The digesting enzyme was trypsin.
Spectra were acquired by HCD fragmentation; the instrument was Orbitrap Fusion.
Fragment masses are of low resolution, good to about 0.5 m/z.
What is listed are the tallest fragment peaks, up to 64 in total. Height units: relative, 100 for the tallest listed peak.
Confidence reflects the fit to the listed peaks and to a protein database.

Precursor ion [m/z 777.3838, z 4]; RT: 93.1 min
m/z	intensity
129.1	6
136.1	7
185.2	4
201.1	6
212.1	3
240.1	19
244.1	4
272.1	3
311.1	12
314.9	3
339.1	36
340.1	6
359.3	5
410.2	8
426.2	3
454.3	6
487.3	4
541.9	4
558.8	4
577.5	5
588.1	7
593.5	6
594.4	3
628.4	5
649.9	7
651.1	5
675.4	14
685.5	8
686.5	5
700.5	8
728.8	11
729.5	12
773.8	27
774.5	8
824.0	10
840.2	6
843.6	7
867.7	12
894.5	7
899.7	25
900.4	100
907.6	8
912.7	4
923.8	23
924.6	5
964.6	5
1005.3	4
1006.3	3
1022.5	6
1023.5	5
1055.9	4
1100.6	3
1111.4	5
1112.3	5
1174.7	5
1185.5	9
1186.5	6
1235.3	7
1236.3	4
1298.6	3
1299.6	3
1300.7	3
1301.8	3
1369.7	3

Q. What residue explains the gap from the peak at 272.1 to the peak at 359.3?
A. The residue matching the gap of 87.2 is serine (S), residue mass 87.0.

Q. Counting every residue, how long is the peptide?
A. The peptide has 27 residues.

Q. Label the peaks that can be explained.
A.
y2	272.1
y3	359.3
y4	487.3
y4^2	244.1
y7	907.6
y7^2	454.3
y8	1022.5
y9	1185.5
y9^2	593.5
y10	1298.6
y10^2	649.9
y11	1369.7
y11^2	685.5
y15^2	912.7
y21^2	1235.3
y21^3	824.0
y22^3	867.7
y23^3	899.7
y24^3	923.8
b2	240.1
b3	339.1
b4	410.2
b20^2	1100.6
a2	212.1
a3	311.1
Imm-Y	136.1
y8 M+1	1023.5
y9 M+1	1186.5
y10 M+1	1299.6

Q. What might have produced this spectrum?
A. [Gln->pyro-Glu]-QQVAPMDDETGKELVLALYDYQEKSPR (0.99)

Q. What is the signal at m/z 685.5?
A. Peak at m/z 685.5, assigned y11^2: the last 11 residues (ALYDYQEKSPR), charge 2+.

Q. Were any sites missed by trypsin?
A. It contains 2, located after K12 and K24.